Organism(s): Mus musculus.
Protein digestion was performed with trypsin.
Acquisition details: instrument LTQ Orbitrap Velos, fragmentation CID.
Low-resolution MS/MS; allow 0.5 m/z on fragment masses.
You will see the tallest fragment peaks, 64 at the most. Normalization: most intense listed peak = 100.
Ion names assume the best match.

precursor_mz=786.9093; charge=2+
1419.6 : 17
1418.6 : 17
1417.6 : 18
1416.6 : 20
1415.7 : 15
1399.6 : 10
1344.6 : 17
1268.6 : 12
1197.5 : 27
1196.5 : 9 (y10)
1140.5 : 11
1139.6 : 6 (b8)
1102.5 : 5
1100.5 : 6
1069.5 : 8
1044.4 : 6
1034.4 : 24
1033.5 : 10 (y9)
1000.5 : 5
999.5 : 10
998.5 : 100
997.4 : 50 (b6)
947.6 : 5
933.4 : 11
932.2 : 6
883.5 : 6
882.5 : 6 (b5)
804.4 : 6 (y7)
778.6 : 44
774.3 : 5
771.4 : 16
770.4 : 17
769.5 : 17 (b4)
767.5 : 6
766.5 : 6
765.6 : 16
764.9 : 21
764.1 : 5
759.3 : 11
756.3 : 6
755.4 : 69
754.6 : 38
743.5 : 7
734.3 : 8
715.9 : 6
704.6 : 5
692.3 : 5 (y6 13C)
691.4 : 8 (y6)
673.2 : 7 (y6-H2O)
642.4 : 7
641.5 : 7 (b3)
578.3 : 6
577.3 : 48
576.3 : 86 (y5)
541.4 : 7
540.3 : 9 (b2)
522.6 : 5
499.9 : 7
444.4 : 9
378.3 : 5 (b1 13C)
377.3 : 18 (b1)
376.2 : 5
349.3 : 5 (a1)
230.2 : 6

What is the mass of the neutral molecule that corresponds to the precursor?
1571.804 Da, obtained as 2 × (m/z − 1.00728).

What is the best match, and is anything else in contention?
[TMT6plex]-FYTQLDAAQMR (99%)